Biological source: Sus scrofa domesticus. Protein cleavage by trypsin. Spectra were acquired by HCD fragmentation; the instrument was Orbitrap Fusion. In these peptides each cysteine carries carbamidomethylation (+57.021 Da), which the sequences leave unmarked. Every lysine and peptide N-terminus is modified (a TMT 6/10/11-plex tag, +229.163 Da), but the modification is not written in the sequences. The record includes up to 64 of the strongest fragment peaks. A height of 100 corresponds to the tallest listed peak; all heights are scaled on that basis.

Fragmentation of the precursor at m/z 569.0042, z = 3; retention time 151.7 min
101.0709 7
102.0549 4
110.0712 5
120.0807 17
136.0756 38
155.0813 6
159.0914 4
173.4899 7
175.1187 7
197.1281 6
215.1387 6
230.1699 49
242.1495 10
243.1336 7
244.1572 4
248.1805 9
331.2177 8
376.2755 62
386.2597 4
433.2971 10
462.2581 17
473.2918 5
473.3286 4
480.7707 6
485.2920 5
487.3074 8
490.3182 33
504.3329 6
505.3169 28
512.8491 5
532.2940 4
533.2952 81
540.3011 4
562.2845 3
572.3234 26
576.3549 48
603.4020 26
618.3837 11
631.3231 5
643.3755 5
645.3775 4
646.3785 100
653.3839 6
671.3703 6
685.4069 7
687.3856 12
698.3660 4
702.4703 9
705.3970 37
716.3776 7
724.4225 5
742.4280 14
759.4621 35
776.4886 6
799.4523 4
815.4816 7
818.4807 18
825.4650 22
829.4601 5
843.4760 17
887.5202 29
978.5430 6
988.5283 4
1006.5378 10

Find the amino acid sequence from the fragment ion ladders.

For precursor m/z 569.0042 and charge 3+: neutral mass 1703.991 Da.

Reading from the C-terminal end, the y series starts at water plus a proton (19.018):
y1 376.2755: +357.2577 = K(+229.16)
y2 505.3169: +129.0414 = E
y3 576.3549: +71.0380 = A
y4 705.3970: +129.0421 = E
y5 818.4807: +113.0837 = L/I
Beyond the last y ion, up to the whole peptide (MH+): 886.52 = a gap, left open

The b series goes from the N-terminus, and its starting value is a proton (1.007):
b1 331.2177: +330.2104 = T with the terminal +229.16
b2 462.2581: +131.0404 = M
b3 533.2952: +71.0371 = A
b4 646.3785: +113.0833 = L/I
b5 759.4621: +113.0836 = L/I
b6 887.5202: +128.0581 = Q

With a calculated mass of 1703.990 Da, TMAILQIEAEK is the matched peptide. Telling L from I takes more than these masses.

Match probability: 0.99
Peak annotations: 101.0709 imm. Q; 102.0549 imm. E; 215.1387 int. IE-CO; 230.1699 tag ion; 242.1495 int. LQ; 243.1336 int. IE; 244.1572 y2-H2O^2; 331.2177 b1; 376.2755 y1; 462.2581 b2; 487.3074 y2-H2O; 505.3169 y2; 533.2952 b3; 576.3549 y3; 618.3837 a4; 646.3785 b4; 687.3856 y4-H2O; 705.3970 y4; 759.4621 b5; 818.4807 y5; 887.5202 b6